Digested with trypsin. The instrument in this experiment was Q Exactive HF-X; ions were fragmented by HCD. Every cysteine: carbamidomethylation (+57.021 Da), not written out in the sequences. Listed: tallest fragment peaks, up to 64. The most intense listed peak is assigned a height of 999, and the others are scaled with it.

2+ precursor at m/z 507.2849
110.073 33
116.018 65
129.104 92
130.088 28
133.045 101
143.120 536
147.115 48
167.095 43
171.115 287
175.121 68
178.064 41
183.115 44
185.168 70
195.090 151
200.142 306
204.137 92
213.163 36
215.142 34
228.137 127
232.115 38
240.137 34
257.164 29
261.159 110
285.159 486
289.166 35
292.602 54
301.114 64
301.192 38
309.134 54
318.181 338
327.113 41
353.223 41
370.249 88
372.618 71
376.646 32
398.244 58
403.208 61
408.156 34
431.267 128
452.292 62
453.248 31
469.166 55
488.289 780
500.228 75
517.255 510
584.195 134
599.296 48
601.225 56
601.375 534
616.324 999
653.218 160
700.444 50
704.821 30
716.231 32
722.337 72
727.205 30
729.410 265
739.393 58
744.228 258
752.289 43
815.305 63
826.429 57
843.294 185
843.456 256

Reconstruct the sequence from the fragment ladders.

For precursor m/z 507.2849 and charge 2+: neutral mass 1012.555 Da.

The y-ion series, read from the C-terminus, with a start of 19.018 (water plus a proton):
y1 175.121: +156.103 = R
y2 289.166: +114.045 = N
y3 403.208: +114.042 = N
y4 517.255: +114.047 = N
y5 616.324: +99.069 = V
y6 729.410: +113.086 = L/I
y7 843.456: +114.046 = N
Difference between MH+ and the last y ion: 170.11 = perhaps A + V, or G + L/I (order unknown)

In the b series, reading runs from the N-terminus and begins at a proton (1.007):
b2 171.115: +170.108 = perhaps A + V, or G + L/I (order unknown)
b3 285.159: +114.044 = N
b4 398.244: +113.085 = L/I

Partial sequence: (170.108 Da)NLVNNNR. L stands for leucine or isoleucine, which have the same mass.

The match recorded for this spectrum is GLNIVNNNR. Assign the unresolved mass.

170.108 = GL (calculated 170.106)
Its calculated mass is 1012.541 Da, and the precursor gives 1012.555.

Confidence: 0.99
Fragment annotation:
* 143.120 = a2
* 171.115 = b2
* 175.121 = y1
* 185.168 = IV-CO internal
* 200.142 = LN-CO internal
* 213.163 = IV internal
* 228.137 = LN internal
* 257.164 = a3
* 285.159 = b3
* 289.166 = y2
* 370.249 = a4
* 398.244 = b4
* 403.208 = y3
* 500.228 = y4-NH3
* 517.255 = y4
* 599.296 = y5-NH3
* 616.324 = y5
* 729.410 = y6
* 826.429 = y7-NH3
* 843.456 = y7